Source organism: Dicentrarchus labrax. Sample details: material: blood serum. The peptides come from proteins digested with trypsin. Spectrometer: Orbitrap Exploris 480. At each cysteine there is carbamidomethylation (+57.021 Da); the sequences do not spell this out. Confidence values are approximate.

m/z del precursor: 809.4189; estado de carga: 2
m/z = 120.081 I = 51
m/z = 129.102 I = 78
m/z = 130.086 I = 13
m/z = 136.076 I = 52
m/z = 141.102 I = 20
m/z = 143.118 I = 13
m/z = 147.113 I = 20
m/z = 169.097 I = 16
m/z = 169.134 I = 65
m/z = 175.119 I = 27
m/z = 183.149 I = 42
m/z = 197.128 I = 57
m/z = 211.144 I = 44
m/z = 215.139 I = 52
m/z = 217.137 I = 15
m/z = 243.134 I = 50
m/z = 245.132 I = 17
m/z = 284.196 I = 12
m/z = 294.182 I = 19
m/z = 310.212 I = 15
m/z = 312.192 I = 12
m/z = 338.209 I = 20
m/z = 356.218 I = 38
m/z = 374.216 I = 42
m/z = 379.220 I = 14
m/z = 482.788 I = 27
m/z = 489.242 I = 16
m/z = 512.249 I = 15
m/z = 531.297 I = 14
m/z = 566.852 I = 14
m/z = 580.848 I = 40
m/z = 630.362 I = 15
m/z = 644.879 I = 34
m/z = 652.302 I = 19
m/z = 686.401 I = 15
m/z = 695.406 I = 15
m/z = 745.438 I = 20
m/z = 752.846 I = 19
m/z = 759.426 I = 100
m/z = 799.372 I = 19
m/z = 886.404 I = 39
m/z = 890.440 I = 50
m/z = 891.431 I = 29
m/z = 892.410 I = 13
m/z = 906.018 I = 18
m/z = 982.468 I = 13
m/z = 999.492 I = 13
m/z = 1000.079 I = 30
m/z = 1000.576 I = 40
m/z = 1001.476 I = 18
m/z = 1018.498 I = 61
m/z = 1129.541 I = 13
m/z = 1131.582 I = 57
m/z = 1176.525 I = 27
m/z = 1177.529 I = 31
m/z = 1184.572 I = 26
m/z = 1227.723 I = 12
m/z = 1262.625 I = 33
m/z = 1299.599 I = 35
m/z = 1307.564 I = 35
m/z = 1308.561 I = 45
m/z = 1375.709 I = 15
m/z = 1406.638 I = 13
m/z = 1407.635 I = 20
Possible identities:
* EILMLQMEVENLR (99%)
Modified residues: none | Calculated monoisotopic mass: 1616.8266 Da | Bond coverage: 7 of 12 | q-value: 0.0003 | Protein's organism: Dicentrarchus labrax | Measured neutral mass: 1616.823 Da | Stretches of unproven order: E1-I2, M7-E8, V9-L12
Annotated peaks: 175.119 [y1]; 630.362 [y5]; 890.440 [y7]; 1018.498 [y8]; 1131.582 [y9]; 1262.625 [y10]; 1375.709 [y11]; 243.134 [b2]; 356.218 [b3]; 1001.476 [y8-NH3]; 338.209 [b3-H2O]; 215.139 [a2]
Probably co-isolated: IPVMGDLTYDFSMK [z=2] - 147.113 [y1]; 211.144 [b2]; 310.212 [b3]; 1176.525 [y10]; 1307.564 [y11]; 1406.638 [y12]